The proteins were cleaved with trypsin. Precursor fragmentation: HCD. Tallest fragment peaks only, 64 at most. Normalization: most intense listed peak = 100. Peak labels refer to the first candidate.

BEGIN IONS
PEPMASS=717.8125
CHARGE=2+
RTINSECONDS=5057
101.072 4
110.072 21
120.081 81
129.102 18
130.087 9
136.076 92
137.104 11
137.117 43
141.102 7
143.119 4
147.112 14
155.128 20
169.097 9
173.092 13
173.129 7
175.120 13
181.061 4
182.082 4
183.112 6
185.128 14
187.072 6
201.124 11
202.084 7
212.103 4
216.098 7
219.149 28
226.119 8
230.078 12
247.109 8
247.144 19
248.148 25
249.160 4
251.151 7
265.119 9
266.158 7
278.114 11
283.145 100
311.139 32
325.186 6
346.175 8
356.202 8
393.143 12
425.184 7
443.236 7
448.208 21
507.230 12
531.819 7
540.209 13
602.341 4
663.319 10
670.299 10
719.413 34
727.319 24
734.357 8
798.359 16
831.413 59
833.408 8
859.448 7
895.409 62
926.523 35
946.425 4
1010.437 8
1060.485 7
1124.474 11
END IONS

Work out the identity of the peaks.
a2+ (283.145), Imm-Y (136.076), Imm-F (120.081), y8+ (895.409), y8-CH4SO+ (831.413), b2+ (311.139), y6+ (727.319), y8++ (448.208), y7+ (798.359), b4+ (540.209), y1+ (175.120), int. ND (230.078), y4+ (507.230), int. YND (393.143), y10+ (1124.474), int. YN (278.114), y6-CH4SO+ (663.319), y5+ (670.299), int. PA (169.097), y7-CH4SO+ (734.357), y9+ (1010.437), int. PAG (226.119), y4-CH4SO+ (443.236), b3+ (425.184), int. PA-CO (141.102), y10-CH4SO+ (1060.485), int. ND-CO (202.084)

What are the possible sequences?
#1 FYNDPAGYAM[Oxidation]NR (prob. 99%)

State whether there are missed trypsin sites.
Missed cleavages: none.